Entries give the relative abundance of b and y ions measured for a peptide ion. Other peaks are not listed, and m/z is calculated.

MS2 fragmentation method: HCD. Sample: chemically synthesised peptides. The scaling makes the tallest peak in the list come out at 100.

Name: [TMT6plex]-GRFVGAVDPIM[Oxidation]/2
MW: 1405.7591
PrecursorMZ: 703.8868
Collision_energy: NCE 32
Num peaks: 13
166.05 5 y1
279.14 2 y2
376.19 8 y3
409.25 1 b6++
458.78 2 b7++
491.22 1 y4
516.30 100 b8++
564.82 15 b9++
621.36 10 b10++
817.49 1 b6
916.56 3 b7
1031.58 18 b8
1241.72 2 b10

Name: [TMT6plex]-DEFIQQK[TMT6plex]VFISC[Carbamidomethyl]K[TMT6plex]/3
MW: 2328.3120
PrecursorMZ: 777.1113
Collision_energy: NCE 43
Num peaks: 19
312.17 1 y3++
345.20 76 b1
376.28 41 y1
474.24 100 b2
536.31 28 y2
621.31 89 b3
623.34 63 y3
670.41 3 y7++
674.39 33 b7++
723.92 17 b8++
734.39 41 b4
736.42 22 y4
797.46 10 b9++
798.47 3 y9++
854.00 3 b10++
862.45 25 b5
883.49 24 y5
982.56 11 y6
990.51 16 b6

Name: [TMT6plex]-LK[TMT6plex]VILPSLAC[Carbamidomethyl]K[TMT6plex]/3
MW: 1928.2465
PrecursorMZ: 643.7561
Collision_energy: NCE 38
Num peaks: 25
268.66 2 y2++
343.25 4 b1
350.76 13 b2++
376.28 14 y1
400.29 50 b3++
452.76 13 y6++
456.84 100 b4++
509.30 2 y7++
513.38 70 b5++
536.31 22 y2
561.90 2 b6++
605.42 14 b7++
607.34 23 y3
661.96 3 b8++
697.48 2 b9++
700.51 3 b2
720.43 7 y4
794.01 1 y10++
799.58 6 b3
807.46 8 y5
904.51 32 y6
912.66 8 b4
1017.60 6 y7
1025.75 6 b5
1130.68 1 y8

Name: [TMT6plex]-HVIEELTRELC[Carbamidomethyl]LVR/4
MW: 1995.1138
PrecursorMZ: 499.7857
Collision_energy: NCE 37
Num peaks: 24
175.12 21 y1
184.12 7 b1++
233.65 7 b2++
274.19 3 y2
290.19 3 b3++
354.72 5 b4++
367.23 93 b1
387.27 4 y3
419.24 2 b5++
466.30 72 b2
473.27 2 y7++
523.79 13 y8++
547.30 7 y4
579.38 6 b3
580.33 21 y9++
644.86 41 y10++
660.39 5 y5
708.42 3 b4
709.38 100 y11++
725.42 1 b10++
765.92 22 y12++
789.43 7 y6
805.43 2 b11++
837.47 2 b5

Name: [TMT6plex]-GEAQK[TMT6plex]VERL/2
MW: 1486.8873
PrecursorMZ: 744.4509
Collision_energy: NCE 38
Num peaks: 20
287.19 20 b1
288.20 67 y2
416.23 46 b2
417.25 16 y3
486.80 13 b5++
487.27 13 b3
516.31 10 y4
536.33 15 b6++
536.84 45 y7++
600.85 34 b7++
601.36 16 y8++
615.33 15 b4
678.90 100 b8++
873.57 6 y5
972.59 10 b5
1001.63 7 y6
1071.66 8 b6
1072.67 38 y7
1200.70 34 b7
1201.71 23 y8

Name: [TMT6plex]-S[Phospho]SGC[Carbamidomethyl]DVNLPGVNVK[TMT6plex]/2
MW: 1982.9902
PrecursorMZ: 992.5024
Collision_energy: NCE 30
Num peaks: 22
376.28 41 y1
397.17 14 b1
475.34 12 y2
484.20 2 b2
541.22 3 b3
589.39 26 y3
688.46 4 y4
701.25 4 b4
745.48 6 y5
816.28 20 b5
842.53 100 y6
915.35 7 b6
955.61 14 y7
1029.39 13 b7
1069.66 12 y8
1142.48 19 b8
1168.73 16 y9
1283.75 3 y10
1443.78 1 y11
1500.80 2 y12
1587.84 3 y13
1608.73 2 b13

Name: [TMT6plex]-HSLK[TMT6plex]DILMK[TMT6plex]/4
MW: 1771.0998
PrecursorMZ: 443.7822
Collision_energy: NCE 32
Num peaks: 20
184.12 2 b1++
227.63 3 b2++
254.16 2 y2++
284.18 2 b3++
308.87 9 b4+++
347.21 100 b5+++
367.23 8 b1
376.28 38 y1
384.91 7 b6+++
422.60 2 b7+++
454.26 6 b2
462.81 7 b4++
507.32 72 y2
520.32 86 b5++
576.86 34 b6++
603.39 4 y6++
620.40 23 y3
633.40 9 b7++
733.48 2 y4
848.51 1 y5

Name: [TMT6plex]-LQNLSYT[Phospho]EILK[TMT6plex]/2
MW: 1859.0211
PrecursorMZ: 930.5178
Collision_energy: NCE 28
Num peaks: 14
343.25 53 b1
376.28 100 y1
471.31 33 b2
489.36 64 y2
585.36 31 b3
602.44 35 y3
731.49 76 y4
785.47 26 b5
912.50 14 y5
948.54 16 b6
1162.60 18 y7
1258.59 8 b8
1371.68 20 b9
1484.76 11 b10